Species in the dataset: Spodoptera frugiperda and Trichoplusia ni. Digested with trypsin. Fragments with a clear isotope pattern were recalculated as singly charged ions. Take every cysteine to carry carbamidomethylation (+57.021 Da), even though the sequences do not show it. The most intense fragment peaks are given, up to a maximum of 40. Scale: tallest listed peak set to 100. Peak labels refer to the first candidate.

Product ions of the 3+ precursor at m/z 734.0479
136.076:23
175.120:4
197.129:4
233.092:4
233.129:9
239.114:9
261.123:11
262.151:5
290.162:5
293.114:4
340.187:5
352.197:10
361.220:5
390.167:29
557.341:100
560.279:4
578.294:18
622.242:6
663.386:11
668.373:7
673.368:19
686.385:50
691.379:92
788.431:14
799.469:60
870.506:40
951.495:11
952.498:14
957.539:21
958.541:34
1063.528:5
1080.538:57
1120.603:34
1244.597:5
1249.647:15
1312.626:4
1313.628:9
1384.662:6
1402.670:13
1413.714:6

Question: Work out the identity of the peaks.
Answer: 175.12 -> y1; 262.15 -> y2; 361.22 -> y3; 557.34 -> y5; 686.39 -> y6; 799.47 -> y7; 870.51 -> y8; 957.54 -> y9; 1120.60 -> y10; 1249.65 -> y11; 239.11 -> b2; 352.20 -> b3; 578.29 -> b5; 691.38 -> b6; 788.43 -> b7; 951.50 -> b8; 1080.54 -> b9; 668.37 -> y6-H2O; 560.28 -> b5-H2O; 673.37 -> b6-H2O; 1312.63 -> b11-H2O; 663.39 -> a6; 197.13 -> int. PV; 233.13 -> int. PY-CO; 261.12 -> int. PY; 293.11 -> int. YE; 340.19 -> int. LPE; 390.17 -> int. PYE; 136.08 -> imm(Y)

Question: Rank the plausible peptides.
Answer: HTLPELPYEYSALEPVVSR
Chance of being right: 99%
Could also be: none

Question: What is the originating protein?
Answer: Superoxide dismutase (LOC113508859, A0A7E5X3N0, Trichoplusia ni), residues 19 to 37.

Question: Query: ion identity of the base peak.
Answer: It is y5 at m/z 557.341: the last 5 residues (PVVSR), charge 1+.